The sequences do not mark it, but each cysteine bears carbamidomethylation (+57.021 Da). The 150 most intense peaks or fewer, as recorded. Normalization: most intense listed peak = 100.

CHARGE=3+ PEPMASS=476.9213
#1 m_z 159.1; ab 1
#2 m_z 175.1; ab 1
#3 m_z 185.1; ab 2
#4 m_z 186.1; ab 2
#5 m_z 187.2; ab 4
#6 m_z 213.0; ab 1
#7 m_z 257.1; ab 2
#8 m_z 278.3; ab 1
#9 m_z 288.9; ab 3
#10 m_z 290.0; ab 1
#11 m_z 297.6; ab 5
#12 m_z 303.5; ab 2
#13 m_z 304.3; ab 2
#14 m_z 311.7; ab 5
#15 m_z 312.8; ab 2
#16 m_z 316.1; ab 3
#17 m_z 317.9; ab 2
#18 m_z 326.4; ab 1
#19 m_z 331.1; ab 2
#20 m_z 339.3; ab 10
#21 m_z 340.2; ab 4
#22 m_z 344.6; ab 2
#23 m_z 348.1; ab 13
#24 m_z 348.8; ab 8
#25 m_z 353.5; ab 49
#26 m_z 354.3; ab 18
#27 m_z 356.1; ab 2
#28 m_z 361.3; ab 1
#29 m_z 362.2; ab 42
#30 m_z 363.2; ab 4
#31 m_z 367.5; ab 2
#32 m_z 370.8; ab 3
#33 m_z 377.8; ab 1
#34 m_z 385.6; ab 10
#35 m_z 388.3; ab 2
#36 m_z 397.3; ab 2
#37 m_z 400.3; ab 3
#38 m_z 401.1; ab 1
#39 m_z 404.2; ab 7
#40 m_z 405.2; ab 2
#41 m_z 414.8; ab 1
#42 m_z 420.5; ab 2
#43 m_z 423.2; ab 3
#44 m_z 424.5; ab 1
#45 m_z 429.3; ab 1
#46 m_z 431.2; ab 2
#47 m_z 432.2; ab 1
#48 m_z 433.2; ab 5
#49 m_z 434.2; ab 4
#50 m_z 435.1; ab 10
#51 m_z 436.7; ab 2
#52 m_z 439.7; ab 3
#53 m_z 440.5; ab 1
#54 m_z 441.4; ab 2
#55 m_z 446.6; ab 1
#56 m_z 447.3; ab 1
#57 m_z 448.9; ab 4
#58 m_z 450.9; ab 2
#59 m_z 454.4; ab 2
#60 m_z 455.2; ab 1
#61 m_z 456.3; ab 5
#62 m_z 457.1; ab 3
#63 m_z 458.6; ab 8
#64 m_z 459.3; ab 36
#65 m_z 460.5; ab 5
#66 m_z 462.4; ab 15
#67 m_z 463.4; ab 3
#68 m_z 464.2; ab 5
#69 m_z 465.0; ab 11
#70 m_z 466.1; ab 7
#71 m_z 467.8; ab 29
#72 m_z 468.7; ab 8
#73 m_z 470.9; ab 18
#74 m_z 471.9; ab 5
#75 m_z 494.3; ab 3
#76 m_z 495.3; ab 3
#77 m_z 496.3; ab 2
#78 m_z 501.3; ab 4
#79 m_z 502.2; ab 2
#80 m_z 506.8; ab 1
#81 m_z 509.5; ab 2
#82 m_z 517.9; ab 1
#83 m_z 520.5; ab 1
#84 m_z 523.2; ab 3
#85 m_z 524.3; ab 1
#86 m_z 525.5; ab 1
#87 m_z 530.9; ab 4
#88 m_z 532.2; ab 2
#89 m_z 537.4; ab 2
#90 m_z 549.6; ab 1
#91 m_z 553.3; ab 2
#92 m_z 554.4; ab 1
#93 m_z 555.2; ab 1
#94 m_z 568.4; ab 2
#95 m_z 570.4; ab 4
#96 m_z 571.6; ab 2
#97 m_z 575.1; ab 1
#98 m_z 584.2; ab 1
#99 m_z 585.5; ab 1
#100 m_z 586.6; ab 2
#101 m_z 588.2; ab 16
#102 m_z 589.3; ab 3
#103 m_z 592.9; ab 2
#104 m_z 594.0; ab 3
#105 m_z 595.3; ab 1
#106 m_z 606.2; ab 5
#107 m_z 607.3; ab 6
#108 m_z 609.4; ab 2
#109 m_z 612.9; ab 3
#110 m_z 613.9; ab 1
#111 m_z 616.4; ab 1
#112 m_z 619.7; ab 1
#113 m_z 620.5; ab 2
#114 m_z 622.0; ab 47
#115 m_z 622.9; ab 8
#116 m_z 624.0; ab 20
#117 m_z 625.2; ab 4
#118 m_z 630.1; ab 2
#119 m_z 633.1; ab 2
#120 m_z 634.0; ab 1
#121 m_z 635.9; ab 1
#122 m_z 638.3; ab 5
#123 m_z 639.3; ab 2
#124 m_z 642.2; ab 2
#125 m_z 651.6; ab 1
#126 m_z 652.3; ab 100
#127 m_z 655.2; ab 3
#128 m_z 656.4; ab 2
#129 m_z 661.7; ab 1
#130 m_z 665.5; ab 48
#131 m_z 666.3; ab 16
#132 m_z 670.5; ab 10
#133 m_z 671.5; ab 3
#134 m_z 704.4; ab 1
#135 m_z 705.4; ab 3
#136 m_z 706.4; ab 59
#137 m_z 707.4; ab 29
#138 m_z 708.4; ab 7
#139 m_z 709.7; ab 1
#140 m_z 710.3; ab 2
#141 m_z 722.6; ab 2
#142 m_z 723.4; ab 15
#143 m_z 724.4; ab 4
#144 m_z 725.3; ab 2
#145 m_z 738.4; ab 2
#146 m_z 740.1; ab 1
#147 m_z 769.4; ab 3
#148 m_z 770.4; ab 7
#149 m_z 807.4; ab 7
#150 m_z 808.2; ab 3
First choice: VSAHQVTPDYIAK
Confidence: near certain
Modifications: none; Chemical formula: C64H101N17O20; Calculated mass: 1427.7409 Da; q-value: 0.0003; Protein: Tyrosinase copper-binding domain-containing protein (KP509_24G040700, A0A8T2RX05); Residues: 62-74; Neutral mass: 1427.742 Da; Order taken from the database: A3-Q5, P8-D9, Y10-K13
Fragment matches: 187.2 b2 | 353.5 y6^2 or b7-18^2 | 362.2 b7^2 | 459.3 b9-18^2 | 470.9 precursor-18^3 | 494.3 y4 | 523.2 b5 | 622.0 y11^2 | 665.5 y12^2 | 706.4 y6 | 707.4 y6 M+1 | 723.4 b7 | 724.4 b7 M+1 | 807.4 y7 | 808.2 y7 M+1

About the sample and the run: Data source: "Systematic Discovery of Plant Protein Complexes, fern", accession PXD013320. Sample from Ceratopteris richardii. Conditions of this sample: run type: fraction series; material: frond extract; extract: native extract, size exclusion chromatography. The peptides result from digestion with trypsin. These spectra were measured on Orbitrap Fusion. MS2 resolution: low (0.5 m/z tolerance).